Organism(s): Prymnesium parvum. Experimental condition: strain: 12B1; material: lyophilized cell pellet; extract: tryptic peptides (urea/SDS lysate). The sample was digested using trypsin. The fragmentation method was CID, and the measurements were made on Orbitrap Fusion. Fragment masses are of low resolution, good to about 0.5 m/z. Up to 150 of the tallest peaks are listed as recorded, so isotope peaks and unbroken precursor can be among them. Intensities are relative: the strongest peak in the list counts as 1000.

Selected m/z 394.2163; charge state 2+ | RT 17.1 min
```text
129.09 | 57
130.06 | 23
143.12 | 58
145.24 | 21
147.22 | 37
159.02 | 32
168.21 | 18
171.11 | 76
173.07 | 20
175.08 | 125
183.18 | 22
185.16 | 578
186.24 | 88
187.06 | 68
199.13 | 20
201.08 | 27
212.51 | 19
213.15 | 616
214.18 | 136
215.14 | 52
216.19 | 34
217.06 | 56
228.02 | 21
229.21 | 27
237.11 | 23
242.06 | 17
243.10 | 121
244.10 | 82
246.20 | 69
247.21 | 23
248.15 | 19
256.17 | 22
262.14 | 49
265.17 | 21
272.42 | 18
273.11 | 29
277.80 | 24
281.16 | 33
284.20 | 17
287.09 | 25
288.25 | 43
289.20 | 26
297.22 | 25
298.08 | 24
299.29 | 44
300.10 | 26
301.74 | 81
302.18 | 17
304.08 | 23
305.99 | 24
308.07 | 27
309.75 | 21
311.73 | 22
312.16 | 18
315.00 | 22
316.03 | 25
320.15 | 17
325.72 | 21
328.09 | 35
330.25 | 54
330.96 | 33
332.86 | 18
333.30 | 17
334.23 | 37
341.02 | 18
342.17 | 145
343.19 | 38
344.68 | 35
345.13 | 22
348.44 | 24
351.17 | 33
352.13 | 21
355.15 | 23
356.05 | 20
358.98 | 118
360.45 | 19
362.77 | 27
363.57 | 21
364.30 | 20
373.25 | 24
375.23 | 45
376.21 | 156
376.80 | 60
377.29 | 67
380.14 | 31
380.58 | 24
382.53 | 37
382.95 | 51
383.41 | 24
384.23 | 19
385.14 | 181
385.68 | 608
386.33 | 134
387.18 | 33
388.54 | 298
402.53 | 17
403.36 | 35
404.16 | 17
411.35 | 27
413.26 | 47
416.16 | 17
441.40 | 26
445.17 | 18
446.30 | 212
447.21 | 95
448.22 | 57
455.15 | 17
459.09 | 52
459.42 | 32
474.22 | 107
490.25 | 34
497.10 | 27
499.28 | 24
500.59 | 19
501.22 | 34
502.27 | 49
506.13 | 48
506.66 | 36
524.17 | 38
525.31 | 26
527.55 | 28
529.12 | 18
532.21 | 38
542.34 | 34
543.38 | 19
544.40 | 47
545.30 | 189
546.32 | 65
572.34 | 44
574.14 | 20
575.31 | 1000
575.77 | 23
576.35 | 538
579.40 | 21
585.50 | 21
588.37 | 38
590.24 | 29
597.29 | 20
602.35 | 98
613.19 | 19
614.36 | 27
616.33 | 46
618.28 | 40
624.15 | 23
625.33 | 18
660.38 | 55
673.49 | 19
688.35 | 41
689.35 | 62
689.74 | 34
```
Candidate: VLEAEAR
Confidence: 80%
Could also be: VIEAEAR - 15%
I/L variants: identical fragment masses.
Annotated peaks (best match):
m/z 575.31: y5
m/z 213.15: b2
m/z 385.68: prec-H2O²⁺
m/z 185.16: a2
m/z 446.30: y4
m/z 342.17: b3
m/z 175.08: y1
m/z 246.20: y2
m/z 413.26: b4
m/z 375.23: y3
m/z 688.35: y6
m/z 542.34: b5